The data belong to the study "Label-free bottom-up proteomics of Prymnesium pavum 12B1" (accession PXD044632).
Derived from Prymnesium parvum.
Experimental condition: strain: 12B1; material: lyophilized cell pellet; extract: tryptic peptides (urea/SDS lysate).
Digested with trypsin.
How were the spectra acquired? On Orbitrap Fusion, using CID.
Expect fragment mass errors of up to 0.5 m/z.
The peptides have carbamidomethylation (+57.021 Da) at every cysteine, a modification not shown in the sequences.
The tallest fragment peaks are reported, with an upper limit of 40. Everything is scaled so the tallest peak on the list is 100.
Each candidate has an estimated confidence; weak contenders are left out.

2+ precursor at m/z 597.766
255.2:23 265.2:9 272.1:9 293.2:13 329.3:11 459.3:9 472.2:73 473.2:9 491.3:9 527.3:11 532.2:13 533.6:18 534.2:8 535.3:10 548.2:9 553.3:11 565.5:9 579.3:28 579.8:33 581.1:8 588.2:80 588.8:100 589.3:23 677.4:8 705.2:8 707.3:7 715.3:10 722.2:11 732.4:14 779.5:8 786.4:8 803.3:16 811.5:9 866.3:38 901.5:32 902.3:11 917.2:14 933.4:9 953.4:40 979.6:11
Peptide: AGLSSEDCIDK 99%
Calculated monoisotopic mass: 1193.5234 Da; Share of listed intensity explained: 29%; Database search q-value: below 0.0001; Organism: Prymnesium parvum; Stretches of unproven order: A1-L3, E6-D7, C8-I9, D10-K11
Ion assignments:
- b4, 329.3
- b6-H2O, 527.3
- y4, 535.3
- precursor-H2O++, 588.8
- y6, 779.5
- y7, 866.3
- b9, 933.4
- y8, 953.4